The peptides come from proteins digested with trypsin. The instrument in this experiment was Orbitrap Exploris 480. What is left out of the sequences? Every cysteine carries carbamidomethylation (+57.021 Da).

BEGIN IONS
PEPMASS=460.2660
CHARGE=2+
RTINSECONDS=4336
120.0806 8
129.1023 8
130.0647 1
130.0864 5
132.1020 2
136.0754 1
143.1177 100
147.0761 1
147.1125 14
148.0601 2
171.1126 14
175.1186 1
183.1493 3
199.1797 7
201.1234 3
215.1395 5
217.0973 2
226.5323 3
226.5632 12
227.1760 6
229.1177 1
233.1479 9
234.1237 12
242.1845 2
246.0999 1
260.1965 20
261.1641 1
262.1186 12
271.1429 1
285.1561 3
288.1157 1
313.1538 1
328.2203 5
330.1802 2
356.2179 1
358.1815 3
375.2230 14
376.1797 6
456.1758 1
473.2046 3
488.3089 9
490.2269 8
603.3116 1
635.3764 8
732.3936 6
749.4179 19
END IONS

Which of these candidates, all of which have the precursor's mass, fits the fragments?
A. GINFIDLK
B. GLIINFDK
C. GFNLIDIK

Option A: GINFIDLK. For the b and y ions, the match counts are 8 for A, 3 for B and 4 for C.

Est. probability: 99%
Fragment matches:
143.1177 → a2
260.1965 → y2
749.4179 → y6
171.1126 → b2
375.2230 → y3
147.1125 → y1
262.1186 → internal NF
234.1237 → internal NF-CO
488.3089 → y4
129.1023 → y1-H2O
490.2269 → internal NFID
635.3764 → y5
120.0806 → Imm-F
732.3936 → y6-NH3
130.0864 → y1-NH3
285.1561 → b3
201.1234 → internal ID-CO
242.1845 → y2-H2O
229.1177 → internal ID